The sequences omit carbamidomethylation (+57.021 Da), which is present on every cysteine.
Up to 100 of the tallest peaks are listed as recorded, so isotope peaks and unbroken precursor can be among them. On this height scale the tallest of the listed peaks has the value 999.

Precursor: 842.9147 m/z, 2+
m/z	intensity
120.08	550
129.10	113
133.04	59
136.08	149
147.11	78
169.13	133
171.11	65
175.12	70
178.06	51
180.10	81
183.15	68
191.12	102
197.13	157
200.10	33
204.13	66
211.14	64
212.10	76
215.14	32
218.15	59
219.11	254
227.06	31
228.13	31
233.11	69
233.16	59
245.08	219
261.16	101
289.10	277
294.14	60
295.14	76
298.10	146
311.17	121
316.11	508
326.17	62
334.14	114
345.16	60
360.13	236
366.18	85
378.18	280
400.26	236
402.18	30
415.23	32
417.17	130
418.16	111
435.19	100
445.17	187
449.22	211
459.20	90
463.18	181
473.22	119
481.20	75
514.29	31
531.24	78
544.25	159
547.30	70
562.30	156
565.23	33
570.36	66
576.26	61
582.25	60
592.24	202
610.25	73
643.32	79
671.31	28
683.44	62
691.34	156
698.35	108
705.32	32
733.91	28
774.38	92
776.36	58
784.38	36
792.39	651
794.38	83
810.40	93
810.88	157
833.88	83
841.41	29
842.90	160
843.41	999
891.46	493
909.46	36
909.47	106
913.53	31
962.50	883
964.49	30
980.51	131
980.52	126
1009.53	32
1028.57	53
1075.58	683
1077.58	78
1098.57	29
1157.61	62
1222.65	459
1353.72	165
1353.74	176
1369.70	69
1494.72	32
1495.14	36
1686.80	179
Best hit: EDAFFLAVTELACAK
Probability correct: 99%
Lower-ranked matches: none
Cleavages seen: 13 of 14 | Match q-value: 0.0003 | Observed mass: 1683.815 Da | Stretches of unproven order: E1-D2
Labelled peaks: 120.08: Imm-F, 129.10: y1-H2O, 133.04: Imm-C(cam), 147.11: y1, 171.11: int(AV), 191.12: int(AF-CO), 218.15: y2, 219.11: int(AF), 227.06: b2-H2O, 245.08: b2, 295.14: int(FF), 298.10: b3-H2O, 316.11: b3, 334.14: int(DAF), 366.18: int(AFF), 378.18: y3, 435.19: a4, 445.17: b4-H2O, 449.22: y4, 463.18: b4, 481.20: int(DAFF), 562.30: y5, 582.25: a5, 592.24: b5-H2O, 610.25: b5, 691.34: y6, 705.32: b6-H2O, 774.38: y7-H2O, 776.36: b7-H2O, 792.39: y7, 794.38: b7, 891.46: y8, 962.50: y9, 1075.58: y10, 1222.65: y11

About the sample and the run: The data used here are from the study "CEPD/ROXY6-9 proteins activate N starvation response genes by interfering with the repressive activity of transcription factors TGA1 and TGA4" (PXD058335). The biological material was derived from Arabidopsis thaliana. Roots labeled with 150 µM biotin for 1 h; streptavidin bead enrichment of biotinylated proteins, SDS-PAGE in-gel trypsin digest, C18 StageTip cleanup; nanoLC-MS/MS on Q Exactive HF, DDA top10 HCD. Conditions of this sample: strain: Col-0; material: root; treatment: biotin 150 µM, 1 h; extract: streptavidin pull-down of biotinylated proteins. Digestion of the proteins employed trypsin. Recorded on Q Exactive HF. Fragment m/z values are singly charged equivalents where a charge could be assigned, and as recorded otherwise.